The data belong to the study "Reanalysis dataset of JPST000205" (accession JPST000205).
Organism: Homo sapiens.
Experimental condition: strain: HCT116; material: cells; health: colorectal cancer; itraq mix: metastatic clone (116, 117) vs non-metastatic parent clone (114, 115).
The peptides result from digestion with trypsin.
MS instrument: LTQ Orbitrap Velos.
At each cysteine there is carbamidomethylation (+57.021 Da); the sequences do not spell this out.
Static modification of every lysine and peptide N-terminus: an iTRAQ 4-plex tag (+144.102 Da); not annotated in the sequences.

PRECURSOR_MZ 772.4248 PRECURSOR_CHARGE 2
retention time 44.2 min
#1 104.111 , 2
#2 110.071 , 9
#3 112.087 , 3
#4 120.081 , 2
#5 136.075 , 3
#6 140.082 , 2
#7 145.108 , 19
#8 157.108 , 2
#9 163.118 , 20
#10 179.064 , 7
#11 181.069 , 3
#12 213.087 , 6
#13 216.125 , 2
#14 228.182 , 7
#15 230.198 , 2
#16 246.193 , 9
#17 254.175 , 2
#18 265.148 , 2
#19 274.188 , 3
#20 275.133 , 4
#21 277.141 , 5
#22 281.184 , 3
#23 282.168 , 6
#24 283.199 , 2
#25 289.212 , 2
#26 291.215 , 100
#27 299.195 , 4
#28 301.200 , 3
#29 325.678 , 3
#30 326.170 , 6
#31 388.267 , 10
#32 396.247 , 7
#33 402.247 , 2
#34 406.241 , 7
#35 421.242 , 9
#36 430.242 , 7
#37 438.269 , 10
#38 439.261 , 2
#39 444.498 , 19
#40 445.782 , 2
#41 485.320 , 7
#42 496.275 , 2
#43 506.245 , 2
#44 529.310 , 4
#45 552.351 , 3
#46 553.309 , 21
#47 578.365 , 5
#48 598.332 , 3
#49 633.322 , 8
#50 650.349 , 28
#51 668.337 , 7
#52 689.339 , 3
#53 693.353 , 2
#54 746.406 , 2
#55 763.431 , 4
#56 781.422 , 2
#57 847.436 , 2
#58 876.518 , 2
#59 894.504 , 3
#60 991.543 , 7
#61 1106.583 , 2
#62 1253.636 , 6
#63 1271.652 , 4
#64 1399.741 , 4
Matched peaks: [(110.071, "H immonium"), (112.087, "R-NH3 immonium"), (120.081, "F immonium"), (145.108, "intact tag"), (213.087, "internal-PD"), (254.175, "a1"), (274.188, "y1-NH3"), (282.168, "b1"), (291.215, "y1"), (326.170, "internal-PDL"), (406.241, "y2"), (421.242, "b2-NH3"), (438.269, "b2"), (496.275, "b7 2+"), (553.309, "y3"), (633.322, "b4-NH3"), (650.349, "b4"), (668.337, "y4"), (746.406, "b5-NH3"), (763.431, "b5"), (781.422, "y5"), (876.518, "b6"), (894.504, "y6"), (991.543, "b7"), (1106.583, "y8"), (1253.636, "b9")]
Proposed peptide: HRPDLIDFDK
Est. probability: 99%
Modifications: only the fixed ones
Chemical formula: C64[13C]6H110N18[15N]2O19
Calculated mass: 1542.8398 Da
Intensity explained: 62%
Bond coverage: 8 of 9